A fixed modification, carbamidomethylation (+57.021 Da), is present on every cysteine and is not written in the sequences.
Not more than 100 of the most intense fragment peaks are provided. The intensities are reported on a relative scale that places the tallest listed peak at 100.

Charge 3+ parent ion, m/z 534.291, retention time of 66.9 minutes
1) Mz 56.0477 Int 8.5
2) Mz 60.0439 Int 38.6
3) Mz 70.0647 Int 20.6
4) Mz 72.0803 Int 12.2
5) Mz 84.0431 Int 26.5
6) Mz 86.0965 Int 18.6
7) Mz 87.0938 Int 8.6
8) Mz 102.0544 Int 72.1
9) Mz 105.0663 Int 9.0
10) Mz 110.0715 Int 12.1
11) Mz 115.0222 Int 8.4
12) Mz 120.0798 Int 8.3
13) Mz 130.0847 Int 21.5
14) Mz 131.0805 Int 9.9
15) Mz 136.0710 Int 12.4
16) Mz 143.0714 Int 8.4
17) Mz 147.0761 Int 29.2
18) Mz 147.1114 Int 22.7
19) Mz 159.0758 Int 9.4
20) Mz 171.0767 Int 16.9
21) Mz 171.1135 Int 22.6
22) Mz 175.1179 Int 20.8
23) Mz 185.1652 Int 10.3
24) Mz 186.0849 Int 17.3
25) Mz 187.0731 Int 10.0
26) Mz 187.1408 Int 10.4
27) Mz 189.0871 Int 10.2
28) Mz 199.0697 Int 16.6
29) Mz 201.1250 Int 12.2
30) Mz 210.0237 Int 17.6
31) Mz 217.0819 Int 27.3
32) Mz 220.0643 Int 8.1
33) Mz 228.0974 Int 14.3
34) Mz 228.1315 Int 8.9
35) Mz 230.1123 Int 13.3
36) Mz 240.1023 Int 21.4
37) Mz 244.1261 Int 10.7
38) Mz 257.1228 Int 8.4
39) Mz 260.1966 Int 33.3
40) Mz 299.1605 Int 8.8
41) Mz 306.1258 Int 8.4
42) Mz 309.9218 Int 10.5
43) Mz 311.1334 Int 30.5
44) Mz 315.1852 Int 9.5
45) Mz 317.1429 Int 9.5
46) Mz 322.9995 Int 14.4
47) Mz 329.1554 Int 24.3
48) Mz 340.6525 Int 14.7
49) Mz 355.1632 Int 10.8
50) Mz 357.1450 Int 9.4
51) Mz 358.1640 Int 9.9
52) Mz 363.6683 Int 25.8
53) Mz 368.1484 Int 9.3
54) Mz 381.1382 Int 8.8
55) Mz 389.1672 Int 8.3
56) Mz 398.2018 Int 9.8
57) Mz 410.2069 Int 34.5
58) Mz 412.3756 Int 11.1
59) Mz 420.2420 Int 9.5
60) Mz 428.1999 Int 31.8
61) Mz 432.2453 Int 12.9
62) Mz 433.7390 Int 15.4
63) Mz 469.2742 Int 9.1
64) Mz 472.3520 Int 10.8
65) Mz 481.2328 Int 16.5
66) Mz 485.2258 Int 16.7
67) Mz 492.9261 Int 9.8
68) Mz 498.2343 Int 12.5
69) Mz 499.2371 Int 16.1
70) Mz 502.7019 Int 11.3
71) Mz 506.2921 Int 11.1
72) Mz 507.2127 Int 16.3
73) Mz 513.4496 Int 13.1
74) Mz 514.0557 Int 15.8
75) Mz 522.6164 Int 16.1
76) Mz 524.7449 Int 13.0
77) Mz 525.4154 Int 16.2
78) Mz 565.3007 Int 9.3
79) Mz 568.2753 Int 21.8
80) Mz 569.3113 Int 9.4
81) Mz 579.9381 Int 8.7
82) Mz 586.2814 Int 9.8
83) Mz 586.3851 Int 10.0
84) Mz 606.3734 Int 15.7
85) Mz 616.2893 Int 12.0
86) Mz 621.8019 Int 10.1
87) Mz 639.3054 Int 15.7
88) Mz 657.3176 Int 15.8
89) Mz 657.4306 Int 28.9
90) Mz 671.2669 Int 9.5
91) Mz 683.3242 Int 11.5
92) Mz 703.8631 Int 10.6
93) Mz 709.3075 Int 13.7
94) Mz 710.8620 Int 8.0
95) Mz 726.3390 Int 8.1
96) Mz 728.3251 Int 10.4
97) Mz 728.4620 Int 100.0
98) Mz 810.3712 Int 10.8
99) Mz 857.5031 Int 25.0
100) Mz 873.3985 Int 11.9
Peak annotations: 147.11 y1, 260.20 y2, 472.35 y4, 586.39 y5, 657.43 y6, 728.46 y7, 857.50 y8, 586.28 b6, 657.32 b7, 873.40 b9, 130.08 y1-NH3, 240.10 b2-H2O, 311.13 b3-H2O, 410.21 b4-H2O, 481.23 b5-H2O, 568.28 b6-H2O, 639.31 b7-H2O, 726.34 b8-H2O, 102.05 a1, 230.11 a2, 257.12 int. AAN, 317.14 int. ASAS, 60.04 S immonium, 72.08 V immonium, 84.04 E-H2O immonium, 86.10 L/I immonium
Proposed peptide: EQAVASASEAANLVLK, 0.99
Monoisotopic mass: 1599.8468 Da
Cleavages seen: 9 of 15
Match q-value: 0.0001
Measured neutral mass: 1599.851 Da

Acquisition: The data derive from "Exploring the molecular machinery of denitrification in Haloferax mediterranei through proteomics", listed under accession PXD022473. The sample under study is from Haloferax mediterranei ATCC 33500. Sample details: strain: R-4 (ATCC 33500); material: membrane fraction (detergent micelles); genotype: wild type; treatment: anaerobic with 50 mM nitrate (denitrifying); time: 6 days anaerobic incubation; medium: 20% salt water with 0.5% yeast extract; extract: Triton X-100 solubilised membrane proteins; method: reversed-phase peptide LC, positive ESI QTOF, Auto MS/MS. Enzyme used for proteolysis: trypsin. Dissociation method: CID.